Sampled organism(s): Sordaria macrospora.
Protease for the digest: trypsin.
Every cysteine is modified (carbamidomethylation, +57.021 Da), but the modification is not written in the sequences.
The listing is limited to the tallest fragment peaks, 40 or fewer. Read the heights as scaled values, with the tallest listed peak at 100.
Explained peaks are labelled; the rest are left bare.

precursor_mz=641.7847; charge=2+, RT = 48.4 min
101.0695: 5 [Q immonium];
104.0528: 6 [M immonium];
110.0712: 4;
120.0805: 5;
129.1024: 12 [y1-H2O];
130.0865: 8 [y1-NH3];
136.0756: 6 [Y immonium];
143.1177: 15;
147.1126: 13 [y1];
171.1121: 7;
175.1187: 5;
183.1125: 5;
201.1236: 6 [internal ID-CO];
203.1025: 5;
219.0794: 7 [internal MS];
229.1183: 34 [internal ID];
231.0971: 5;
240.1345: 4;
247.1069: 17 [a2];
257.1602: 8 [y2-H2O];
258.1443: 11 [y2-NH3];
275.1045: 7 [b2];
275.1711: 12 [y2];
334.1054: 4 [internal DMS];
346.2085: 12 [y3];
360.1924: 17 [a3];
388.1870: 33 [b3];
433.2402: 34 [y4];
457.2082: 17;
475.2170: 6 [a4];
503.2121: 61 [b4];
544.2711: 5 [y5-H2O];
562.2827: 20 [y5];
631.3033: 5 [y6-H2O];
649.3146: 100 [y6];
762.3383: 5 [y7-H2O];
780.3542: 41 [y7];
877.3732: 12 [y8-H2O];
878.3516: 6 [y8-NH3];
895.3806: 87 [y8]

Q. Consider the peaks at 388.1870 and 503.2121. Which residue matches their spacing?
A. A difference of 115.0251 is observed; it matches aspartate (D), residue mass 115.0269.

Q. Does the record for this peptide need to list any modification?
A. Yes. Mods: cyclisation to pyroglutamate on the N-terminus.

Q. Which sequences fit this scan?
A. (pyro)-QYIDMSESAQK
How sure: 99%